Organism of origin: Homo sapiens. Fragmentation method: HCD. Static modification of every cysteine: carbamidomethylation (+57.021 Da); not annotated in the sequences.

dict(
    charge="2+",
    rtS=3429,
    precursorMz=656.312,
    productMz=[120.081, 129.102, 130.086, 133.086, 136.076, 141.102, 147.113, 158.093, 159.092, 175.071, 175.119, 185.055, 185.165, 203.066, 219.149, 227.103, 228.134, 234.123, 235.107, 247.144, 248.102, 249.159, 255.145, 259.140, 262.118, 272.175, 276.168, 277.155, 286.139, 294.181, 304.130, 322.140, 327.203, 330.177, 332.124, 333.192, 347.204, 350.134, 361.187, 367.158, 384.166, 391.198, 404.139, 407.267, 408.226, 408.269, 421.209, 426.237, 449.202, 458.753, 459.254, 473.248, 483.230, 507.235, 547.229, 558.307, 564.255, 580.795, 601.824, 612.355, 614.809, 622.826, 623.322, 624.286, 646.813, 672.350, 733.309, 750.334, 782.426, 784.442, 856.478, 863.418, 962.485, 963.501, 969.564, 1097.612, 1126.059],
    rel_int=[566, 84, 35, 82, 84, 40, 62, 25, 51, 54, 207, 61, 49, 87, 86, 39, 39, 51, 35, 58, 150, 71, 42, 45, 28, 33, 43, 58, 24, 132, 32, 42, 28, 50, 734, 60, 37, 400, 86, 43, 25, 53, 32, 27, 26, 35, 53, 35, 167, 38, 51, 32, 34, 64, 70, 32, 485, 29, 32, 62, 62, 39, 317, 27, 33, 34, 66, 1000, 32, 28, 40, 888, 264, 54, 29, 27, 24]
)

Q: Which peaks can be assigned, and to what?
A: 175.119 -> y1, 276.168 -> y2, 347.204 -> y3, 507.235 -> y4, 564.255 -> y5, 750.334 -> y6, 863.418 -> y7, 962.485 -> y8, 203.066 -> b2, 350.134 -> b3, 449.202 -> b4, 158.093 -> y1-NH3, 259.140 -> y2-NH3, 330.177 -> y3-NH3, 547.229 -> y5-NH3, 733.309 -> y6-NH3, 367.158 -> y6-NH3++, 185.055 -> b2-H2O, 332.124 -> b3-H2O, 175.071 -> a2, 322.140 -> a3, 421.209 -> a4, 219.149 -> internal FV-CO, 235.107 -> internal SF, 247.144 -> internal FV, 404.139 -> internal WGC, 120.081 -> Imm-F, 159.092 -> Imm-W

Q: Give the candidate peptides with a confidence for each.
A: DSFVIWGCATR [firm, 99%]